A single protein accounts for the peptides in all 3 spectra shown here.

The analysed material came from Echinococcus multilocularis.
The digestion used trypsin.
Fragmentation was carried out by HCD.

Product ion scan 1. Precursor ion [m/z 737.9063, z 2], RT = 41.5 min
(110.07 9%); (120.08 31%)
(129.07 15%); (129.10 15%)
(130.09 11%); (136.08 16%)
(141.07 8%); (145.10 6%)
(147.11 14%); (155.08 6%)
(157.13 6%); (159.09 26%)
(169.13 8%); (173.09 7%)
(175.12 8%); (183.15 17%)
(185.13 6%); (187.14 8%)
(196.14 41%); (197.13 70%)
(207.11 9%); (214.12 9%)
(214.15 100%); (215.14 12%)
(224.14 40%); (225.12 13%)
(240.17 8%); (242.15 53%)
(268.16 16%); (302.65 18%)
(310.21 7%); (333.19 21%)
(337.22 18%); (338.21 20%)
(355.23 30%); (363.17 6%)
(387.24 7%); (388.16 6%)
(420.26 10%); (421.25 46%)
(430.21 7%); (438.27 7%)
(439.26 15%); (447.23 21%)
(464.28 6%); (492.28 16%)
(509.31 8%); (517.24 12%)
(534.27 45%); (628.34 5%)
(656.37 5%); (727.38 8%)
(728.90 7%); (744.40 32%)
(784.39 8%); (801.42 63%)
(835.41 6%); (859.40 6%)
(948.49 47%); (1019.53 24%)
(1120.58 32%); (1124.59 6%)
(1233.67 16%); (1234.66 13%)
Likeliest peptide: QLLTAFGPISNWK, confident, 99%
Annotation:
(110.07 9%) = none; (120.08 31%) = imm(F)
(129.07 15%) = none; (129.10 15%) = y1-18
(130.09 11%) = y1-17; (136.08 16%) = none
(141.07 8%) = none; (145.10 6%) = int TA-28
(147.11 14%) = y1; (155.08 6%) = int GP
(157.13 6%) = none; (159.09 26%) = imm(W)
(169.13 8%) = none; (173.09 7%) = int TA
(175.12 8%) = none; (183.15 17%) = none
(185.13 6%) = none; (187.14 8%) = int LT-28
(196.14 41%) = none; (197.13 70%) = int LT-18
(207.11 9%) = none; (214.12 9%) = none
(214.15 100%) = a2; (215.14 12%) = int LT
(224.14 40%) = b2-18; (225.12 13%) = b2-17
(240.17 8%) = none; (242.15 53%) = b2
(268.16 16%) = int GPI; (302.65 18%) = none
(310.21 7%) = none; (333.19 21%) = y2
(337.22 18%) = b3-18; (338.21 20%) = b3-17
(355.23 30%) = b3; (363.17 6%) = none
(387.24 7%) = none; (388.16 6%) = int SNW
(420.26 10%) = none; (421.25 46%) = none
(430.21 7%) = y3-17; (438.27 7%) = b4-18
(439.26 15%) = b4-17; (447.23 21%) = y3
(464.28 6%) = none; (492.28 16%) = none
(509.31 8%) = b5-18; (517.24 12%) = y4-17
(534.27 45%) = y4; (628.34 5%) = none
(656.37 5%) = none; (727.38 8%) = y6-17
(728.90 7%) = parent-18(2+); (744.40 32%) = y6
(784.39 8%) = y7-17; (801.42 63%) = y7
(835.41 6%) = none; (859.40 6%) = none
(948.49 47%) = y8; (1019.53 24%) = y9
(1120.58 32%) = y10; (1124.59 6%) = none
(1233.67 16%) = y11; (1234.66 13%) = none

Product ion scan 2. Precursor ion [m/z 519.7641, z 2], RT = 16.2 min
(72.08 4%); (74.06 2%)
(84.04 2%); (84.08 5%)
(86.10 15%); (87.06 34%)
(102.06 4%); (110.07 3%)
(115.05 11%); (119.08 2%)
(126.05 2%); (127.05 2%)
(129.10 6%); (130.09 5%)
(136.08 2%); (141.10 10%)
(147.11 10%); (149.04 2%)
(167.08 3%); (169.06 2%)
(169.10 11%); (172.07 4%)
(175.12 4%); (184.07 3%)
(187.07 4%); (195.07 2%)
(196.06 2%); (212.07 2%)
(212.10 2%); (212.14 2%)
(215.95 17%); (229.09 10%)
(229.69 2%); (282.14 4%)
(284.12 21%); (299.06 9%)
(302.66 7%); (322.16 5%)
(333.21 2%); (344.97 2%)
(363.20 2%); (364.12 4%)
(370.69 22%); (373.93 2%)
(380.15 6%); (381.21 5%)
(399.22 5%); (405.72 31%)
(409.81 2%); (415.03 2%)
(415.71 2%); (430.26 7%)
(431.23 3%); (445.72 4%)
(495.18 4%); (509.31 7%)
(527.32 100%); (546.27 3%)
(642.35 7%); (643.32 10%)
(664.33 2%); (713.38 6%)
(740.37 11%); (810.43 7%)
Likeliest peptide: GGNPADPPSVK, confident, 99%
Annotation:
(72.08 4%) = imm(V); (74.06 2%) = none
(84.04 2%) = none; (84.08 5%) = imm(K-17)
(86.10 15%) = none; (87.06 34%) = a2
(102.06 4%) = none; (110.07 3%) = none
(115.05 11%) = b2; (119.08 2%) = none
(126.05 2%) = none; (127.05 2%) = none
(129.10 6%) = y1-18; (130.09 5%) = y1-17
(136.08 2%) = none; (141.10 10%) = int PA-28
(147.11 10%) = y1; (149.04 2%) = none
(167.08 3%) = none; (169.06 2%) = none
(169.10 11%) = int PA; (172.07 4%) = int GN
(175.12 4%) = none; (184.07 3%) = none
(187.07 4%) = int AD; (195.07 2%) = none
(196.06 2%) = none; (212.07 2%) = b3-17
(212.10 2%) = int NP; (212.14 2%) = none
(215.95 17%) = none; (229.09 10%) = b3
(229.69 2%) = none; (282.14 4%) = int PPS
(284.12 21%) = int PAD; (299.06 9%) = none
(302.66 7%) = none; (322.16 5%) = none
(333.21 2%) = y3; (344.97 2%) = none
(363.20 2%) = none; (364.12 4%) = none
(370.69 22%) = none; (373.93 2%) = none
(380.15 6%) = b5-17; (381.21 5%) = int PPSV
(399.22 5%) = none; (405.72 31%) = y8(2+)
(409.81 2%) = none; (415.03 2%) = none
(415.71 2%) = none; (430.26 7%) = y4
(431.23 3%) = none; (445.72 4%) = none
(495.18 4%) = b6-17; (509.31 7%) = y5-18
(527.32 100%) = y5; (546.27 3%) = none
(642.35 7%) = y6; (643.32 10%) = none
(664.33 2%) = none; (713.38 6%) = y7
(740.37 11%) = none; (810.43 7%) = y8

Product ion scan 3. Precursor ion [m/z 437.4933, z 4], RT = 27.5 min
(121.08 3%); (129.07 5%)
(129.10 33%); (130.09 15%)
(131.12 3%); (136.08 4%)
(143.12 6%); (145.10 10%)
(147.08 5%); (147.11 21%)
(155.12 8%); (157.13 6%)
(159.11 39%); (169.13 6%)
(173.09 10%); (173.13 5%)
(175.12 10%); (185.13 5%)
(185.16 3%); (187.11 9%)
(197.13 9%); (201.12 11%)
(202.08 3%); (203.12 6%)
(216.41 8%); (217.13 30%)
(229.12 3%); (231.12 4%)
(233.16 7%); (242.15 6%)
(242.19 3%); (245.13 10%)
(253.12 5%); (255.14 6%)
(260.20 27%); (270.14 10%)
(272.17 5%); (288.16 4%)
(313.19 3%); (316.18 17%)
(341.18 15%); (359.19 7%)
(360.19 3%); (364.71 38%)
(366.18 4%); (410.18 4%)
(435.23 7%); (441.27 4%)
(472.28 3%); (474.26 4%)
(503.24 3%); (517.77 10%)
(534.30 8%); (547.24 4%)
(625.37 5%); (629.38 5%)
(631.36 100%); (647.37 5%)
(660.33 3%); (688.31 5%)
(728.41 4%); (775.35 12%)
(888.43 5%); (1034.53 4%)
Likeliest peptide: SVTALQISGGAHHLDLK, confident, 99%
Annotation:
(121.08 3%) = none; (129.07 5%) = none
(129.10 33%) = y1-18; (130.09 15%) = y1-17
(131.12 3%) = none; (136.08 4%) = none
(143.12 6%) = none; (145.10 10%) = none
(147.08 5%) = none; (147.11 21%) = y1
(155.12 8%) = none; (157.13 6%) = none
(159.11 39%) = a2; (169.13 6%) = none
(173.09 10%) = none; (173.13 5%) = none
(175.12 10%) = none; (185.13 5%) = none
(185.16 3%) = none; (187.11 9%) = b2
(197.13 9%) = none; (201.12 11%) = none
(202.08 3%) = int SGG; (203.12 6%) = none
(216.41 8%) = none; (217.13 30%) = none
(229.12 3%) = none; (231.12 4%) = none
(233.16 7%) = none; (242.15 6%) = none
(242.19 3%) = y2-18; (245.13 10%) = none
(253.12 5%) = none; (255.14 6%) = none
(260.20 27%) = y2; (270.14 10%) = b3-18
(272.17 5%) = none; (288.16 4%) = b3
(313.19 3%) = y5(2+); (316.18 17%) = none
(341.18 15%) = b4-18; (359.19 7%) = b4
(360.19 3%) = none; (364.71 38%) = none
(366.18 4%) = int HLD; (410.18 4%) = none
(435.23 7%) = none; (441.27 4%) = none
(472.28 3%) = b5; (474.26 4%) = y9(2+)
(503.24 3%) = int HHLD; (517.77 10%) = y10(2+)
(534.30 8%) = none; (547.24 4%) = none
(625.37 5%) = y5; (629.38 5%) = none
(631.36 100%) = none; (647.37 5%) = none
(660.33 3%) = none; (688.31 5%) = none
(728.41 4%) = none; (775.35 12%) = none
(888.43 5%) = none; (1034.53 4%) = y10
Probable second peptide in the scan: FPPVYPR (2+, m/z 438.24): 175.12: y1; 245.13: b2; 272.17: y2; 435.23: y3; 534.30: y4; 631.36: y5; 728.41: y6

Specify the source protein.
Lysosomal Pro X carboxypeptidase (EmuJ_000456150, A0A068Y564).

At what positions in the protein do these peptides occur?
QLLTAFGPISNWK (384-396), SVTALQISGGAHHLDLK (423-439), GGNPADPPSVK (440-450).

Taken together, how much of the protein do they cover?
Of the 474 residues in the protein, the peptides cover 41, or 9%.